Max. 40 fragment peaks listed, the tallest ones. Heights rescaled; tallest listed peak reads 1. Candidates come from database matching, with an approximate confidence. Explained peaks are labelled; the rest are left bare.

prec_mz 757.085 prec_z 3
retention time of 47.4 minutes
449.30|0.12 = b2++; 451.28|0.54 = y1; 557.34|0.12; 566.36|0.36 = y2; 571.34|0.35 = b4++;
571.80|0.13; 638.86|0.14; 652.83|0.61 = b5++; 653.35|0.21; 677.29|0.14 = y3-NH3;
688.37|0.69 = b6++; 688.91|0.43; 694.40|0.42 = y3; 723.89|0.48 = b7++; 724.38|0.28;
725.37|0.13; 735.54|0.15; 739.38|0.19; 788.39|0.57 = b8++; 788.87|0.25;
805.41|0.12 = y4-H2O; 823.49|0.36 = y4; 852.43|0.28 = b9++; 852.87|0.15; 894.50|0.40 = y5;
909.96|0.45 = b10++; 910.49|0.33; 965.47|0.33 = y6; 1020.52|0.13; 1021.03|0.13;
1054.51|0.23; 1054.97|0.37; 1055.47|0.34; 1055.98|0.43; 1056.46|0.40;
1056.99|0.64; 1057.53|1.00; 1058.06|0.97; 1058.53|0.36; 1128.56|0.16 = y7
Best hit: (+304.21)-K(+304.21)C(+57.02)PFYAAEQDK(+304.21) (very high, 99%)
Modifications: a TMTpro tag on the N-terminus, a TMTpro tag on K1, carbamidomethylation on C2 and a TMTpro tag on K11 | Molecular formula: C84[13C]21H164N18[15N]6O28S | Monoisotopic mass: 2268.2394 Da | Matched intensity: 46% | Organism: Homo sapiens | Residues whose order the peaks leave open: K1-C2, P3-F4

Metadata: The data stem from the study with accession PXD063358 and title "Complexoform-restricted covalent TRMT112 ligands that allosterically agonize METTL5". Species: Homo sapiens. Sample conditions: strain: Ramos; material: cells; extract: streptavidin enrichment of probe-labelled proteins (protein-directed ABPP); method: TMT multiplex, MS3, Orbitrap; multiplexed conditions: DMSO or competitors FWG-1A, FWG-1B, FWG-2A, FWG-2B (50 µM, 3 h) followed by alkyne probes FWG-3A, FWG-3B, FWG-4A, FWG-4B (10 µM, 1 h); fraction: 08. The protease here was trypsin. Ion dissociation was performed by CID. Fragments were measured at unit resolution, so match them within 0.5 m/z.